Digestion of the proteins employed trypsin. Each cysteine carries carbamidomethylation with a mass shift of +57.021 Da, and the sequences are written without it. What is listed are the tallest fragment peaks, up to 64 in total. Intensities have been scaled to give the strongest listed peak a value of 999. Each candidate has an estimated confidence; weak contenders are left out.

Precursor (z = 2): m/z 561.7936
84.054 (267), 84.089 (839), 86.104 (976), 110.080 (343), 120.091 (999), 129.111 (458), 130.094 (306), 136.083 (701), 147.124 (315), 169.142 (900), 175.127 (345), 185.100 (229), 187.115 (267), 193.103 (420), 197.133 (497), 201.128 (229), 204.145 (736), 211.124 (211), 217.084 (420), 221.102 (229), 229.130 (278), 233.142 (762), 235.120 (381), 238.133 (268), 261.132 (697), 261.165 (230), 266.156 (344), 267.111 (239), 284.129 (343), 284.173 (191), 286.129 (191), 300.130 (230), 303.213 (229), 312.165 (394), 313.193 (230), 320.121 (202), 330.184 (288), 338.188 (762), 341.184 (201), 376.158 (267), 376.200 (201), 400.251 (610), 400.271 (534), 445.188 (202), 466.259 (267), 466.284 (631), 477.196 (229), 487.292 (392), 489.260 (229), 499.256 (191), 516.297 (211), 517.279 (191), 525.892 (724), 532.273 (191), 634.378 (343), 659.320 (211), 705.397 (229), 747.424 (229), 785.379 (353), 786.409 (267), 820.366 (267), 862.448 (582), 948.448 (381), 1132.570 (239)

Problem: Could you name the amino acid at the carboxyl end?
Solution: Lysine, i.e. K.

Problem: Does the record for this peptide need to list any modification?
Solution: Yes. To be listed: oxidation on M1.

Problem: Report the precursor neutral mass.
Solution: 1121.573 Da, found by subtracting 1.00728 from the m/z and multiplying the difference by 2.

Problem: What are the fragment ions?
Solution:
* 303.21 = y3 +VGK
* 400.25 = y4 +P
* 487.29 = y5 +S
* 634.38 = y6 +F
* 747.42 = y7 +L
* 862.45 = y8 +D
* 261.13 = b2 +M(+15.99)L
* 376.16 = b3 +D
* 489.26 = b4 +L
* 820.37 = b7 +FSP
* 187.12 = y2-NH3
* 197.13 = b2-CH4SO
* 233.14 = a2

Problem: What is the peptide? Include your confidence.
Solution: M(+15.99)LDLFSPVGK
ID confidence: 99%

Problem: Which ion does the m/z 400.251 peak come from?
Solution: m/z 400.251 is due to y4, that is, the last 4 residues (PVGK), charge 1+.

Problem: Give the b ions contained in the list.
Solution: b2, b3, b4 and b7.

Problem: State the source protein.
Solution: Transcription termination factor Rho (rho, P56466, Helicobacter pylori), residues 180 to 189.

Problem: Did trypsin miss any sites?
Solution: None present.